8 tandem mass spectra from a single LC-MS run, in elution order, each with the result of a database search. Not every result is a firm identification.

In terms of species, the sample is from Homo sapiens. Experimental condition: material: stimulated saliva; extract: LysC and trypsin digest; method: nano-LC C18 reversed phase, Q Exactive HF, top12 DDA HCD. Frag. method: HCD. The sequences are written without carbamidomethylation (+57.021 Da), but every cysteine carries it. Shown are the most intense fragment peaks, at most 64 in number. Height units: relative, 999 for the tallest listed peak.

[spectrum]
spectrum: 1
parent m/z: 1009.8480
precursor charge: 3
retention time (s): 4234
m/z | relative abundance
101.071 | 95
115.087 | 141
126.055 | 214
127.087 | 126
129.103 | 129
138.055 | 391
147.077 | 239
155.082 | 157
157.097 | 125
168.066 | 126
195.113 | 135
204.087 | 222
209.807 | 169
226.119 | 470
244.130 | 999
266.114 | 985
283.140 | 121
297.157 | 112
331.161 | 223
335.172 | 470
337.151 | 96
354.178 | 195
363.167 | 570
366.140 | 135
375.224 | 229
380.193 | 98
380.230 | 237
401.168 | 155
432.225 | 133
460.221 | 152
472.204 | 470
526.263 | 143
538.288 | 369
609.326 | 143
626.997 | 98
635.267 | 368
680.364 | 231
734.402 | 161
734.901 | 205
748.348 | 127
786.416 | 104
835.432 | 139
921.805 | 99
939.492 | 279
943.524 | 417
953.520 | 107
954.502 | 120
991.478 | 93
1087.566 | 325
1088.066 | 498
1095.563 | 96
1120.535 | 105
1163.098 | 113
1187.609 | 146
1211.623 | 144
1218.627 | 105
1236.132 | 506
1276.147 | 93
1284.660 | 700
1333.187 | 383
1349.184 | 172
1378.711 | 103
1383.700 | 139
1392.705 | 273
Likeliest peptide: (-17.03)-QGPPPPPPGKPQGPPPQGGRPQGPPQGQSPQ
Confidence in the match: probable, 90%
Other contenders: none found
Peak labels: 101.071 [imm(Q)], 147.077 [y1], 226.119 [y2-H2O], 244.130 [y2], 266.114 [b3], 283.140 [internal PQG], 331.161 [y3], 335.172 [a4], 363.167 [b4], 380.193 [internal PQGP], 380.230 [internal PPGK], 432.225 [a5], 460.221 [b5], 954.502 [b20 2+], 1095.563 [b23 2+], 1120.535 [y11], 1187.609 [y24 2+], 1218.627 [b13], 1236.132 [y25 2+], 1276.147 [b27-H2O 2+], 1284.660 [y26 2+], 1333.187 [y27 2+], 1349.184 [b28 2+], 1383.700 [b29-H2O 2+], 1392.705 [b29 2+]

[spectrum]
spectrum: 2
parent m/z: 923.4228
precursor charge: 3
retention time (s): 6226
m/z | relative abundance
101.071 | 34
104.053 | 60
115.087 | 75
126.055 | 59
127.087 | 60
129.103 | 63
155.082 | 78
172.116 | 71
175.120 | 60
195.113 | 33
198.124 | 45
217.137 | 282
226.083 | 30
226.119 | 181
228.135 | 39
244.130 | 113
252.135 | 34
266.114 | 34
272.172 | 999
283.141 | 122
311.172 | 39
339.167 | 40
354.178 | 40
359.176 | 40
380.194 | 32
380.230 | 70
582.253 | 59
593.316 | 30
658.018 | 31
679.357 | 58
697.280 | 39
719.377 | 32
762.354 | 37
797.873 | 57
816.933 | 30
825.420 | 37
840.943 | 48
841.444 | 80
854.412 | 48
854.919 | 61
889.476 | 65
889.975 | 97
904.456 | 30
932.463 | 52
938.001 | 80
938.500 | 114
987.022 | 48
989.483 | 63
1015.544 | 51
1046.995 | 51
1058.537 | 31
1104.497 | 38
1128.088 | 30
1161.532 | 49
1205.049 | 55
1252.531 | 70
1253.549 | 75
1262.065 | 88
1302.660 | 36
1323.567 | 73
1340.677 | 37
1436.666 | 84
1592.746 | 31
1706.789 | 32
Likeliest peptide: MINSNDDNGVLAGNWSGTYTGGRDPR picked at isotope +1
Confidence in the match: probable, 90%
Other contenders: none found
Peak labels: 104.053 [imm(M)], 175.120 [y1], 217.137 [a2], 228.135 [internal IN], 272.172 [y2], 359.176 [b3], 762.354 [y14 2+], 797.873 [y15 2+], 854.412 [y16 2+], 854.919 [y16 2+ isotope], 932.463 [y18 2+], 989.483 [y19 2+], 1046.995 [y20 2+], 1161.532 [y22 2+], 1205.049 [y23 2+], 1253.549 [y24-NH3 2+], 1262.065 [y24 2+]

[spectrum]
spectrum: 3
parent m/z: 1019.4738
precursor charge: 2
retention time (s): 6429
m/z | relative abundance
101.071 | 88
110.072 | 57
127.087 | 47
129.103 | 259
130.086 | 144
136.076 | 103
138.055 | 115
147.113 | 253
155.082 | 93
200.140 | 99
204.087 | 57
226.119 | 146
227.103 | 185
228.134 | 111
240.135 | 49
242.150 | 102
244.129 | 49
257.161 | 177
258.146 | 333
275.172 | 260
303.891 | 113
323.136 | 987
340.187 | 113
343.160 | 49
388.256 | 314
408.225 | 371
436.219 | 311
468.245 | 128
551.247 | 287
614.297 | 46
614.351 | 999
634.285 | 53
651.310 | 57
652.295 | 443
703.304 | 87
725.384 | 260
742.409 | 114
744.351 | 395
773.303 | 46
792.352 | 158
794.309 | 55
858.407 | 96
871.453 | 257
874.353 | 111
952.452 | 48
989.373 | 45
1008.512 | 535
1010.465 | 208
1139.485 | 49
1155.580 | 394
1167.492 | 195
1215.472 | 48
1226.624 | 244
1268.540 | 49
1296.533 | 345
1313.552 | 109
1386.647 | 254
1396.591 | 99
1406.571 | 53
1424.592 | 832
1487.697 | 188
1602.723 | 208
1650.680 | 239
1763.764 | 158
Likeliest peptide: (-17.03)-QPNLDTCAFHEQPELQK
Confidence in the match: secure, 99%
Other contenders: none found
Peak labels: 101.071 [imm(Q)], 110.072 [imm(H)], 129.103 [y1-H2O], 130.086 [y1-NH3], 147.113 [y1], 200.140 [internal NL-CO], 226.119 [internal QP], 227.103 [internal PE], 228.134 [internal NL], 242.150 [internal LQ], 257.161 [y2-H2O], 258.146 [y2-NH3], 275.172 [y2], 323.136 [b3], 340.187 [internal PEL], 343.160 [internal NLD], 388.256 [y3], 408.225 [a4], 436.219 [b4], 468.245 [internal QPEL], 551.247 [b5], 614.351 [y5], 634.285 [b6-H2O], 652.295 [b6], 725.384 [y6-NH3], 742.409 [y6], 744.351 [y12 2+], 794.309 [b7-H2O], 858.407 [y14 2+], 871.453 [y7], 1008.512 [y8], 1010.465 [p-H2O 2+], 1155.580 [y9], 1167.492 [b10], 1226.624 [y10], 1268.540 [a11], 1296.533 [b11], 1386.647 [y11], 1396.591 [a12], 1406.571 [b12-H2O], 1424.592 [b12], 1487.697 [y12], 1602.723 [y13], 1650.680 [b14], 1763.764 [b15]

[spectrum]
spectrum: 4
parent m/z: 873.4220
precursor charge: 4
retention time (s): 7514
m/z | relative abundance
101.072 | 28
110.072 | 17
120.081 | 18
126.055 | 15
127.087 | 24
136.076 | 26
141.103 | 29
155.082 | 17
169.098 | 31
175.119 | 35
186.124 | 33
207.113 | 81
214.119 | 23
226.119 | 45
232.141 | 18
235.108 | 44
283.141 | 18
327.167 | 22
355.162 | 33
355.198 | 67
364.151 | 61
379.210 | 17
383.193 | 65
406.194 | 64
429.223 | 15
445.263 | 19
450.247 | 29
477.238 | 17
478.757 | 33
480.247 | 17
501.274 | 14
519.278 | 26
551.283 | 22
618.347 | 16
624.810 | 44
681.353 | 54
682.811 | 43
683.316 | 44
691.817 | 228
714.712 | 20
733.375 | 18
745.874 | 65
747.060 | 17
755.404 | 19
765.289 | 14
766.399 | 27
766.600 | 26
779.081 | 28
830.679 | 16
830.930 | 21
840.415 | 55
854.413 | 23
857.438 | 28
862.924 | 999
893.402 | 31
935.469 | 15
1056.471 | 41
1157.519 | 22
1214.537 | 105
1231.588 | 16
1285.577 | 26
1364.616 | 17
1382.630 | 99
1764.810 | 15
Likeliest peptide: (+43.01)-IVFNNDDWTFSLTLQTGLPAGTYCDVISGDK
Confidence in the match: probable, 90%
Other contenders: none found
Peak labels: 101.072 [imm(Q)], 120.081 [imm(F)], 136.076 [imm(Y)], 226.119 [internal PAG], 327.167 [internal PAGT], 406.194 [y4], 519.278 [y5], 618.347 [y6], 682.811 [y13-H2O 2+], 683.316 [y13-H2O 2+ isotope], 691.817 [y13 2+], 733.375 [y7], 893.402 [y8], 1056.471 [y9], 1157.519 [y10], 1214.537 [y11], 1285.577 [y12], 1382.630 [y13], 1764.810 [y17-NH3]

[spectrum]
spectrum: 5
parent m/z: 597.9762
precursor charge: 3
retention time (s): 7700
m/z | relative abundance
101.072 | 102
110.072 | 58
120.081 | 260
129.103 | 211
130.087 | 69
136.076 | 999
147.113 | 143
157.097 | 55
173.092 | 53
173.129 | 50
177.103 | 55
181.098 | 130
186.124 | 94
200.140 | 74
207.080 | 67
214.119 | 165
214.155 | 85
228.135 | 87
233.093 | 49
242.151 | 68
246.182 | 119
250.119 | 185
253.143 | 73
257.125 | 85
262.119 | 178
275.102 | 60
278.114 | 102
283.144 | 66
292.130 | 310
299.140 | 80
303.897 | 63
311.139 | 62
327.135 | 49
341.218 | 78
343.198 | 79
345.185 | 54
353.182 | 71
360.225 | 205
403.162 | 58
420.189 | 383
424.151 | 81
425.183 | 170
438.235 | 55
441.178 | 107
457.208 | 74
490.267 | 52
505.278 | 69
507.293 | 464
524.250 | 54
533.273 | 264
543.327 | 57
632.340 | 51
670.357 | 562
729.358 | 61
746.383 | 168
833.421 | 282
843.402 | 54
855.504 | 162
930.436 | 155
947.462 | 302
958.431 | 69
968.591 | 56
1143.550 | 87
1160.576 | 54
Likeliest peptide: YQQIVGGVNYYFNVK
Confidence in the match: secure, 99%
Other contenders: none found
Peak labels: 101.072 [imm(Q)], 120.081 [imm(F)], 129.103 [y1-H2O], 130.087 [y1-NH3], 136.076 [imm(Y)], 147.113 [y1], 157.097 [internal VG], 186.124 [internal VN-CO], 214.119 [internal VN], 214.155 [internal QI-CO], 242.151 [internal QI], 246.182 [y2], 250.119 [internal NY-CO], 257.125 [internal QQ], 262.119 [internal FN], 275.102 [b2-NH3], 278.114 [internal NY], 283.144 [internal YF-CO], 292.130 [b2], 299.140 [internal YY-CO], 311.139 [internal YF], 327.135 [internal YY], 341.218 [internal QIV], 343.198 [y3-NH3], 360.225 [y3], 403.162 [b3-NH3], 420.189 [b3], 425.183 [internal YFN], 441.178 [internal NYY], 490.267 [y4-NH3], 505.278 [a4], 507.293 [y4], 524.250 [internal YFNV], 533.273 [b4], 632.340 [b5], 670.357 [y5], 729.358 [b7-NH3], 746.383 [b7], 833.421 [y6], 930.436 [y7-NH3], 947.462 [y7], 1143.550 [y10-NH3], 1160.576 [y10]

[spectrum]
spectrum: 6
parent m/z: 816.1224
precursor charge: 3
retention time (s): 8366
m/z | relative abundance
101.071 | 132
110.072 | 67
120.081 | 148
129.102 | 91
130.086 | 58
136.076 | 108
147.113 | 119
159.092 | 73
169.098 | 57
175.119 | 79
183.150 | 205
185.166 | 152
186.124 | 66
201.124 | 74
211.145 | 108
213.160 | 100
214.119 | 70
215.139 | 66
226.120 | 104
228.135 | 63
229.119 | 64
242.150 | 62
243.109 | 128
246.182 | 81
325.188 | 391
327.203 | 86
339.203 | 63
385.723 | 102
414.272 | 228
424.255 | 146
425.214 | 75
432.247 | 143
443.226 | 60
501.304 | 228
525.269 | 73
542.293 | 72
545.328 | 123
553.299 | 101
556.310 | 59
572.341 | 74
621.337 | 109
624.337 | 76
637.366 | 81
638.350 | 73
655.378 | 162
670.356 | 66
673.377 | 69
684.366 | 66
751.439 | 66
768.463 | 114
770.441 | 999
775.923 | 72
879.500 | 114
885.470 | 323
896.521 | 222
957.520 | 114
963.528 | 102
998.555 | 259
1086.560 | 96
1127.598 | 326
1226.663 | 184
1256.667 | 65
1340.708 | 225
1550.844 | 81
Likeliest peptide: IVNQSLLQPLNVEIDPQIGQ(+0.98)VK
Confidence in the match: secure, 99%
Other contenders: none found
Peak labels: 101.071 [imm(Q)], 129.102 [y1-H2O], 130.086 [y1-NH3], 147.113 [y1], 183.150 [internal PL-CO], 185.166 [a2], 186.124 [internal VN-CO], 201.124 [internal SL], 211.145 [internal PL], 213.160 [b2], 214.119 [internal VN], 226.120 [internal QP], 228.135 [internal LN], 229.119 [internal VE], 242.150 [internal LQ], 243.109 [internal NQ], 246.182 [y2], 325.188 [internal PLN], 327.203 [b3], 339.203 [internal LQP], 385.723 [y7 2+], 424.255 [internal PLNV], 432.247 [y4], 443.226 [internal NQSL], 525.269 [b5-NH3], 542.293 [b5], 545.328 [y5], 553.299 [internal PLNVE], 624.337 [internal PQIGQ(+0.98)V], 637.366 [b6-H2O], 638.350 [b6-NH3], 655.378 [b6], 751.439 [b7-NH3], 768.463 [b7], 770.441 [y7], 775.923 [y14 2+], 879.500 [b8-NH3], 885.470 [y8], 896.521 [b8], 998.555 [y9], 1127.598 [y10], 1226.663 [y11], 1340.708 [y12], 1550.844 [y14]

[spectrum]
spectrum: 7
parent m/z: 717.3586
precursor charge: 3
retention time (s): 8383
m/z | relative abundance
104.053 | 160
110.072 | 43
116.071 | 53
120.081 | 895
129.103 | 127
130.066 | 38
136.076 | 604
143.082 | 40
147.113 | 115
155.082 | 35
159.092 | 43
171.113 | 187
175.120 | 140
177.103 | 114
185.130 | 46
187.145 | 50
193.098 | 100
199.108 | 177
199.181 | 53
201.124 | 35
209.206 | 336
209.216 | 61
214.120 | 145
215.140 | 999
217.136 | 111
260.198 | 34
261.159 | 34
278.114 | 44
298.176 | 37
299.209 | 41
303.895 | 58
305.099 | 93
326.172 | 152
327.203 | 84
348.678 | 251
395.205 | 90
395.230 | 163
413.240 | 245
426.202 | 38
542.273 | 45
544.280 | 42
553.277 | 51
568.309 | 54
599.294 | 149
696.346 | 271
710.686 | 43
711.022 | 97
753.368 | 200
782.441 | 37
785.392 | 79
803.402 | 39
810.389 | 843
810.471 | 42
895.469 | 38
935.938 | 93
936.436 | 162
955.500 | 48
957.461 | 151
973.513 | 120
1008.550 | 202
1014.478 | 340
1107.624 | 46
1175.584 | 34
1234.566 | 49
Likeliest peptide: VGLGFGAGSGIGYGFGGPGFGYR
Confidence in the match: secure, 99%
Other contenders: none found
Peak labels: 120.081 [imm(F)], 129.103 [a2], 136.076 [imm(Y)], 155.082 [internal GP], 171.113 [internal GL], 175.120 [y1], 278.114 [internal GYG], 299.209 [a4], 327.203 [b4], 348.678 [y6 2+], 395.205 [y3], 542.273 [y4], 599.294 [y5], 696.346 [y6], 753.368 [y7], 785.392 [b10-H2O], 803.402 [b10], 810.389 [y8], 955.500 [b12-H2O], 957.461 [y9], 973.513 [b12], 1014.478 [y10], 1175.584 [b14-H2O], 1234.566 [y12]

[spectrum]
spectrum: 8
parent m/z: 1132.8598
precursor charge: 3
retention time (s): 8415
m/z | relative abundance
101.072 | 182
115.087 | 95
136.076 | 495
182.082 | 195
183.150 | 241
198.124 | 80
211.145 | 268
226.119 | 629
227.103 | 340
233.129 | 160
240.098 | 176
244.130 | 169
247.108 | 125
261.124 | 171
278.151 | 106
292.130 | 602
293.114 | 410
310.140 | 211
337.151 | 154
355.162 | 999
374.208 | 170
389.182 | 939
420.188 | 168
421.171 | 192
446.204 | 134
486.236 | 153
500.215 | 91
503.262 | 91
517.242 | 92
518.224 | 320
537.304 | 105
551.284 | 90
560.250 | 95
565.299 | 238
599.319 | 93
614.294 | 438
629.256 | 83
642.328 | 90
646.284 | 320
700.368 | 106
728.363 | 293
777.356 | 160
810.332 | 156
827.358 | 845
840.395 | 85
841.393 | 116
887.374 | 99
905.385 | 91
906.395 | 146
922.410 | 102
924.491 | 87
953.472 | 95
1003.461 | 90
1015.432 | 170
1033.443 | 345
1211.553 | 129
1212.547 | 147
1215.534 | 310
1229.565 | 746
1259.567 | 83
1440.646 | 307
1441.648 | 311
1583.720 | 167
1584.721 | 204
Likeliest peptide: FGYGYGPYQPVPEQPLYPQPYQPQ(+0.98)YQQY
Confidence in the match: favoured, 70%
Other contenders: FGYGYGPYQPVPEQPLYPQPYQPQYQ(+0.98)QY, outside chance, 15%
The peaks do not settle the modification site.
Peak labels for the first candidate: 101.072 [imm(Q)], 136.076 [imm(Y)], 182.082 [y1], 292.130 [y2-H2O], 293.114 [y2-NH3], 310.140 [y2], 337.151 [internal PEQ-H2O], 355.162 [internal PEQ], 374.208 [internal PLY], 389.182 [internal PYQ], 420.188 [y3-H2O], 421.171 [y3-NH3], 446.204 [internal GPYQ], 486.236 [internal PYQP], 517.242 [internal QPYQ], 518.224 [internal YQPQ(+0.98)], 551.284 [internal PVPEQ], 565.299 [internal PEQPL], 599.319 [internal PLYPQ], 614.294 [internal PQPYQ], 646.284 [internal PQ(+0.98)YQQ], 728.363 [internal PEQPLY], 810.332 [y6-NH3], 827.358 [y6], 887.374 [b8-H2O], 905.385 [b8], 1015.432 [b9-H2O], 1033.443 [b9], 1211.553 [b11-H2O], 1212.547 [b11-NH3], 1215.534 [y9], 1229.565 [b11], 1440.646 [y11], 1441.648 [y11 isotope], 1583.720 [b14], 1584.721 [b14 isotope]